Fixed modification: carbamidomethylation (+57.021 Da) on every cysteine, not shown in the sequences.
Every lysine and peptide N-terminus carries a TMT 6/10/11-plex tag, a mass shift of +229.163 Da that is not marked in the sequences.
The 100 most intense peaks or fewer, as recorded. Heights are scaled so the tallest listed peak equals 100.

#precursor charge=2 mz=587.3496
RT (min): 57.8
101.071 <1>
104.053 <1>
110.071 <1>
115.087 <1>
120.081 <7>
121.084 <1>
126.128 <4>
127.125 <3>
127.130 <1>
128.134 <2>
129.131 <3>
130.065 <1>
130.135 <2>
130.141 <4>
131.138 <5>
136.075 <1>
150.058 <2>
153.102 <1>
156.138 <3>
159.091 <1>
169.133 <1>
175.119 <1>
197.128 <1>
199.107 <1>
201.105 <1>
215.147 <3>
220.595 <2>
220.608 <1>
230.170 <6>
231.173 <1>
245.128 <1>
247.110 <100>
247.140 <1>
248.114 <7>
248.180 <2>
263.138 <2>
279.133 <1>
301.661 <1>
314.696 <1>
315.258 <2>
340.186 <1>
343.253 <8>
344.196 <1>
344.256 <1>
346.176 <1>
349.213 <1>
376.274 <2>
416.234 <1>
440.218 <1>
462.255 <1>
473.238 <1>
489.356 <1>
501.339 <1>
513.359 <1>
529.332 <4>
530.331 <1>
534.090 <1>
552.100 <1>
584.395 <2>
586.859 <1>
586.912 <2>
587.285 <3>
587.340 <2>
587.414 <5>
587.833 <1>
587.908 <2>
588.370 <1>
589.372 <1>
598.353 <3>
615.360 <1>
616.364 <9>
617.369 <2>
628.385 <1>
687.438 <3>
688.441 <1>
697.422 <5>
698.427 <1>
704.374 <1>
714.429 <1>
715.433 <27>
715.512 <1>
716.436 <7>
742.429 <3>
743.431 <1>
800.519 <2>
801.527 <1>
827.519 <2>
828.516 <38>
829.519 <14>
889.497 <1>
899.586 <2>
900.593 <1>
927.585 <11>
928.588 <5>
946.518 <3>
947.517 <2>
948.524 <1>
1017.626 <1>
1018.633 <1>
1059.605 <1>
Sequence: LWSVLVPM
Confidence in the match: 0.99
Explained intensity: 79%
Source protein: histidine kinase (E8L03_01610, A0ABX6ND74)
Organism: Oceanidesulfovibrio marinus
Neutral mass: 1172.685 Da
Termini: one end was not made by the enzyme
Order not fixed by the main ion series: none
Fragment assignments:
y1: 150.058
y2: 247.110
y3: 346.176
b1: 343.253
b2: 529.332
b3: 616.364
b4: 715.433
b5: 828.516
b6: 927.585
b3-H2O: 598.353
b4-H2O: 697.422
a1: 315.258
a2: 501.339
a4: 687.438
a5: 800.519
a6: 899.586
internal-VP-CO: 169.133
internal-VP: 197.128
imm. M: 104.053
imm. W: 159.091
intact tag: 230.170
reporter ion: 126.128
reporter ion: 127.125
reporter ion: 127.130
reporter ion: 128.134
reporter ion: 129.131
reporter ion: 130.135
reporter ion: 130.141
reporter ion: 131.138
intact tag isotope: 231.173
y2 isotope: 248.114
b1 isotope: 344.256
b2 isotope: 530.331
b3 isotope: 617.369
a4 isotope: 688.441
b4-H2O isotope: 698.427
b4 isotope: 716.436
a5 isotope: 801.527
b5 isotope: 829.519
a6 isotope: 900.593
b6 isotope: 928.588

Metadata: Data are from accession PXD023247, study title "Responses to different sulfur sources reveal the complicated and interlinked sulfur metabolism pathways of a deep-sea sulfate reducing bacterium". This sample is of Oceanidesulfovibrio marinus origin. Recorded for this sample: run type: fraction series; strain: CS1; material: cells. Enzyme used for proteolysis: trypsin. Instrument and fragmentation method: Q Exactive Plus, HCD.